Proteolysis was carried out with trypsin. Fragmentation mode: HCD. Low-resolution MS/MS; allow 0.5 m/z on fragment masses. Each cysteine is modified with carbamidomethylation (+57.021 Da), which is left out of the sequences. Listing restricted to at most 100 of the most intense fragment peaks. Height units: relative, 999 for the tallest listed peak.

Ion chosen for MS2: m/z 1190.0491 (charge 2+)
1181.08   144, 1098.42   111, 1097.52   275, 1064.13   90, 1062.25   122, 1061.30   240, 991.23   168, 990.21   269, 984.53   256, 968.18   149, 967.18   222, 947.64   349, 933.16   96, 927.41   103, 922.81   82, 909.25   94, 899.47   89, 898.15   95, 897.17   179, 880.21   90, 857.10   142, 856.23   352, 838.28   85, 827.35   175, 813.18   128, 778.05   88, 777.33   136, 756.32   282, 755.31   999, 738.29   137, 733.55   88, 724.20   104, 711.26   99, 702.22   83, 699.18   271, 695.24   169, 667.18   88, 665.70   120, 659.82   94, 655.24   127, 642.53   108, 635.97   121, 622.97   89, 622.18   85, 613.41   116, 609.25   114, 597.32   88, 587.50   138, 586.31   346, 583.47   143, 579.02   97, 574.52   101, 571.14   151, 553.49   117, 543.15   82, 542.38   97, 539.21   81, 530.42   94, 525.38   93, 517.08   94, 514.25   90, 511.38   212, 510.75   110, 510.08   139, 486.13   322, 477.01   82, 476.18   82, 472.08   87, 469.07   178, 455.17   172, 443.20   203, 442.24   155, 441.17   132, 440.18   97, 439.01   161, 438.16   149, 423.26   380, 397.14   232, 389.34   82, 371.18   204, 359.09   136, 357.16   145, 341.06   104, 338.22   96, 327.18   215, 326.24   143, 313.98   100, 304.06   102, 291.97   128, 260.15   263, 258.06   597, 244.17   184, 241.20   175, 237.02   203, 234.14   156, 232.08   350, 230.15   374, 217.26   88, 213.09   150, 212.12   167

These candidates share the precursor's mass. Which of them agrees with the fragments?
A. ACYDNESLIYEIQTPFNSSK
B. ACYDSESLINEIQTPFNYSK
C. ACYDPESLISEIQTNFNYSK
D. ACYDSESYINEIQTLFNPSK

B, i.e. ACYDSESLINEIQTPFNYSK.

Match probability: 0.99
Ions assigned: 232.08 -> b2, 234.14 -> y2, 397.14 -> y3, 510.08 -> b4, 738.29 -> y6-NH3, 755.31 -> y6, 756.32 -> y6 isotope, 813.18 -> b7, 856.23 -> y7, 857.10 -> y7 isotope, 984.53 -> y8, 1097.52 -> y9, 1098.42 -> y9 isotope, 1181.08 -> p-H2O²⁺